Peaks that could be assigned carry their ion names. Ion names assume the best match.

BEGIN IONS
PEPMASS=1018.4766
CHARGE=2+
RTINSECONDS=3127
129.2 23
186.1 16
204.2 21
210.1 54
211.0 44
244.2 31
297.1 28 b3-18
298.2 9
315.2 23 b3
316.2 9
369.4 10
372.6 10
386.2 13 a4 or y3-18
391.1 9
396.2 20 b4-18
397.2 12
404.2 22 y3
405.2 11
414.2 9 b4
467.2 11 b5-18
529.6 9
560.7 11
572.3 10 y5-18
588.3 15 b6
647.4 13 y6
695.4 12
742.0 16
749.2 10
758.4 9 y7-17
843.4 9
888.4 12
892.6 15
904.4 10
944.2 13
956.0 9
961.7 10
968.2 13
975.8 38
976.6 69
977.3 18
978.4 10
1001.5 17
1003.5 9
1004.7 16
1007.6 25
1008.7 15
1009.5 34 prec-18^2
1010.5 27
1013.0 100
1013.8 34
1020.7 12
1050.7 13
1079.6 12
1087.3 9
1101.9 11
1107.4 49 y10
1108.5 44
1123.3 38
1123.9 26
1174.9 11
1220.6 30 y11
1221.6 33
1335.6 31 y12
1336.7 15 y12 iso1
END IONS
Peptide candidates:
* EANVACLDLGFQQGADTQR (confidence 0.99)
Modifications: none
Molecular formula: C84H134N26O31S
Mass error: -2.1 ppm
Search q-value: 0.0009
Protein: Complement factor I (CFI, P05156)
Position in protein: 149-167
Taxon: Homo sapiens
Stretches of unproven order: E1-N3, A5-C6, G10-Q13, G14-D16, T17-R19

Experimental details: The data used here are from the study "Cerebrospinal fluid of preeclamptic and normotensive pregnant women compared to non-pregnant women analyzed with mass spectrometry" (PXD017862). Derived from Homo sapiens. Recorded for this sample: material: cerebrospinal fluid. The enzyme used for digestion was trypsin. The measurements used Orbitrap Fusion Lumos as the mass spectrometer and HCD for fragmentation. Low-resolution MS/MS; allow 0.5 m/z on fragment masses.